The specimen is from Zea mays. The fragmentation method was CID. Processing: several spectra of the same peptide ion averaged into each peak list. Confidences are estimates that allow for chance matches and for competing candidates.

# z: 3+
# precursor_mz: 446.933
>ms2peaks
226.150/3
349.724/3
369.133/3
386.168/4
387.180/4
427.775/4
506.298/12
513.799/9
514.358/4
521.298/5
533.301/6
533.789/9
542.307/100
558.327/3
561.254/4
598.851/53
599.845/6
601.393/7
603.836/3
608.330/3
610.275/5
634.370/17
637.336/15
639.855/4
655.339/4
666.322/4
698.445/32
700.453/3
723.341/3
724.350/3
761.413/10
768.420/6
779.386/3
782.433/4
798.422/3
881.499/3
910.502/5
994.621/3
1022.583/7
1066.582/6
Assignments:
- y4, 514.36
- y5, 601.39
- y6, 698.45
- y6²⁺, 349.72
- y7²⁺, 427.78
- y9²⁺, 513.80
- y10²⁺, 542.31
- y11²⁺, 598.85
- y12²⁺, 634.37
- y10-NH3, 1066.58
- y10-H2O²⁺, 533.30
- y10-NH3²⁺, 533.79
- int(GGDR), 386.17
Candidate: AAIGGDRPSLLLR (0.99)
Monoisotopic mass: 1337.7779 Da
Residues the ladder does not order: G5-D6, L10-R13